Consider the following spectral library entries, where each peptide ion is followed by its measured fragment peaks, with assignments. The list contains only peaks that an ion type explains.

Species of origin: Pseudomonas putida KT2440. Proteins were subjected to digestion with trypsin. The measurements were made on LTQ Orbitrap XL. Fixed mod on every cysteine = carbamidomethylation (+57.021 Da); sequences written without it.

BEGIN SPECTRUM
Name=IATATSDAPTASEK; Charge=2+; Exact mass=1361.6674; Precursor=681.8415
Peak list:
> [145.097,21] internal AT-CO
> [157.133,51] a2
> [173.092,44] internal AT
> [185.128,91] b2
> [268.166,23] b3-H2O
> [286.176,37] b3
> [339.203,12] b4-H2O
> [363.188,5] y3
> [580.775,41] y12-H2O(2+)
> [616.294,10] y13-H2O(2+)
> [632.324,67] y6
> [703.360,44] y7
> [818.391,44] y8
> [905.421,90] y9
> [1006.465,100] y10
> [1077.507,45] y11
> [1178.555,42] y12
END SPECTRUM
Probability correct: 99%